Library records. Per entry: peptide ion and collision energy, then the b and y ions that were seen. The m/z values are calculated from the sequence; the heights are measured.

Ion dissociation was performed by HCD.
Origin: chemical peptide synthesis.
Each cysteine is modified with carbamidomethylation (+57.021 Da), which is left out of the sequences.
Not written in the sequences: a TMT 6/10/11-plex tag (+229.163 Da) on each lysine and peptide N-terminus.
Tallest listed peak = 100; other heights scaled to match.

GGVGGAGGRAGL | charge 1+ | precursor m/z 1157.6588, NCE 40
287.192 <42> b(1)
344.213 <100> b(2)
443.282 <89> b(3)
500.303 <55> b(4)
557.324 <80> b(5)
628.362 <55> b(6)
685.383 <44> b(7)
742.405 <27> b(8)
898.506 <17> b(9)
1026.564 <10> b(11)

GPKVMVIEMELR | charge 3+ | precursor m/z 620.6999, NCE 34
175.119 <35> y(1)
287.192 <10> b(1)
288.203 <100> y(2)
371.255 <9> b(3)++
417.246 <4> y(3)
420.789 <19> b(4)++
486.309 <36> b(5)++
535.843 <42> b(6)++
548.286 <17> y(4)
592.385 <33> b(7)++
656.907 <89> b(8)++
677.329 <7> y(5)
722.427 <31> b(9)++
786.948 <82> b(10)++
787.454 <75> y(11)++
790.413 <11> y(6)
843.490 <10> b(11)++
889.481 <7> y(7)
971.611 <2> b(5)
1020.522 <5> y(8)
1070.680 <2> b(6)
1119.590 <3> y(9)

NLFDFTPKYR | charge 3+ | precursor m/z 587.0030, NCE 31
175.119 <10> y(1)
344.213 <5> b(1)
396.750 <8> y(4)++
447.274 <3> y(5)++
457.297 <6> b(2)
520.808 <100> y(6)++
578.322 <2> y(7)++
604.366 <4> b(3)
651.856 <4> y(8)++
708.398 <4> y(9)++
711.413 <5> b(8)++
719.393 <60> b(4)
792.493 <7> y(4)
792.945 <10> b(9)++
866.461 <8> b(5)
893.541 <1> y(5)
967.509 <4> b(6)
1040.609 <1> y(6)
1155.636 <1> y(7)

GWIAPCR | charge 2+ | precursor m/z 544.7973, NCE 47
175.119 <71> y(1)
287.192 <55> b(1)
335.150 <5> y(2)
432.202 <25> y(3)
473.271 <100> b(2)
503.239 <15> y(4)
586.355 <62> b(3)
616.324 <9> y(5)
657.392 <27> b(4)